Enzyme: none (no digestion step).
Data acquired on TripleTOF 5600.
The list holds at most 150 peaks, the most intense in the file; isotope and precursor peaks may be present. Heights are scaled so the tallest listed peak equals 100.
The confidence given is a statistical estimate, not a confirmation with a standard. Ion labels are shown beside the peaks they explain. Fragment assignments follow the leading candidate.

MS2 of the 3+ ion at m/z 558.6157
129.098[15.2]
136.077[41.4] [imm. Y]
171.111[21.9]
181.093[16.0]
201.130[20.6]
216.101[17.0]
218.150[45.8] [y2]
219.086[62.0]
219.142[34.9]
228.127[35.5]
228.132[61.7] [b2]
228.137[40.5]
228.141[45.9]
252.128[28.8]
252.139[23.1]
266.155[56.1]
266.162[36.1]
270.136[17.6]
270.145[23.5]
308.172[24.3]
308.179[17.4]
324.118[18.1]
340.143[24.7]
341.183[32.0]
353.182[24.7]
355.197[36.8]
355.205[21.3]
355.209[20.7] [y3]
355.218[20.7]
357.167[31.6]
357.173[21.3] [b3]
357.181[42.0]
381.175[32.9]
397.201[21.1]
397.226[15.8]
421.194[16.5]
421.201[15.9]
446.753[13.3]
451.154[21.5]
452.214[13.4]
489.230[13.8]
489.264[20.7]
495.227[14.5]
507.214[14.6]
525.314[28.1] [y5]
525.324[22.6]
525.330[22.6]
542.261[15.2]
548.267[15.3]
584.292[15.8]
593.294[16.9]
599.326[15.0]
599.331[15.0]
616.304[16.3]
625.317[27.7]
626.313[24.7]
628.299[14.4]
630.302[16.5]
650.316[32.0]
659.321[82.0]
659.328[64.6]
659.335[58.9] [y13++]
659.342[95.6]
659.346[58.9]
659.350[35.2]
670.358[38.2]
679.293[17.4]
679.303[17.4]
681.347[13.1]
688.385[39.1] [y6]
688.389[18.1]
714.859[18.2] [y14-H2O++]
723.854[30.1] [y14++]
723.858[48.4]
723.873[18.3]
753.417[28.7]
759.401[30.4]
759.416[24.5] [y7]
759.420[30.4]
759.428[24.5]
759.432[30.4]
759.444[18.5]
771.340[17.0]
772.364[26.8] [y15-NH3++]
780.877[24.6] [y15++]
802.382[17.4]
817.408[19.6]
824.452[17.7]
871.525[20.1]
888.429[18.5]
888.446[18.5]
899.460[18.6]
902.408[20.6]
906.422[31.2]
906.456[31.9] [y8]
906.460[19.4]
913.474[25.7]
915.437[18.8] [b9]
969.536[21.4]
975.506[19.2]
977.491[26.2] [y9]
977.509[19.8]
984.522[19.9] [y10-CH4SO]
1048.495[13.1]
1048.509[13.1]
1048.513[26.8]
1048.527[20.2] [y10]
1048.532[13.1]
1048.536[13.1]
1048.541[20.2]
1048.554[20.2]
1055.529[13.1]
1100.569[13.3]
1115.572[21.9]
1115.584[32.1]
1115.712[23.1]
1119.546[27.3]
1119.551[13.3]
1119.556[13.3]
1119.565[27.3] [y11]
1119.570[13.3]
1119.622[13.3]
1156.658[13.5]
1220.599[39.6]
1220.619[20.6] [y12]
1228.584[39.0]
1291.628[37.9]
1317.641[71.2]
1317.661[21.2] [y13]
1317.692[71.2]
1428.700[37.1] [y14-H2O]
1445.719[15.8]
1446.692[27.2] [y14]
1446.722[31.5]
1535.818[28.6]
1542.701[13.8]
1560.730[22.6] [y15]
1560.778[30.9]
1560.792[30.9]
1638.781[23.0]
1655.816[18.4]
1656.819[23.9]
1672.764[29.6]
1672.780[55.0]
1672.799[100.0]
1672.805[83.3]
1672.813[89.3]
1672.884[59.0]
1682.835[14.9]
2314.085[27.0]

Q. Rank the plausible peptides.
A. INEPTAAAM(+15.99)AYGLHKA - firm, 99%

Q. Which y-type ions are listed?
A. y2, y3, y5, y6, y7, y8, y9, y10, y11, y12, y13, y14 and y15.

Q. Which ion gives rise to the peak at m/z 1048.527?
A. mz=1048.527; ion=y10; description=the last 10 residues (AAMAYGLHKA), charge 1+